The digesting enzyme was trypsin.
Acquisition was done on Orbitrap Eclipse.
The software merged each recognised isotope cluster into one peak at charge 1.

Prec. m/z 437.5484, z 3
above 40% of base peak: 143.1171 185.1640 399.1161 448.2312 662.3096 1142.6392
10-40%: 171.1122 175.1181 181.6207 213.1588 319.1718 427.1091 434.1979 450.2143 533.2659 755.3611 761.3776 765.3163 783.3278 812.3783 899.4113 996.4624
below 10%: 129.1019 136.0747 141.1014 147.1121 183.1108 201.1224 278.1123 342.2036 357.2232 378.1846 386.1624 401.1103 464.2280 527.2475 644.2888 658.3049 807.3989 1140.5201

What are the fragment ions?
175.1181 (y1), 464.2280 (y4), 658.3049 (y6), 755.3611 (y7), 378.1846 (y7++), 812.3783 (y8), 899.4113 (y9), 450.2143 (y9++), 996.4624 (y10), 527.2475 (y11++), 1140.5201 (y12), 171.1122 (b2), 143.1171 (a2)

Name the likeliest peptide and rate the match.
  GLSGPSGPGHMASR (99%)

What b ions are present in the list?
b2.

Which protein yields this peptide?
Scaffold attachment factor B2 (SAFB2, Q14151), residues 884 to 897.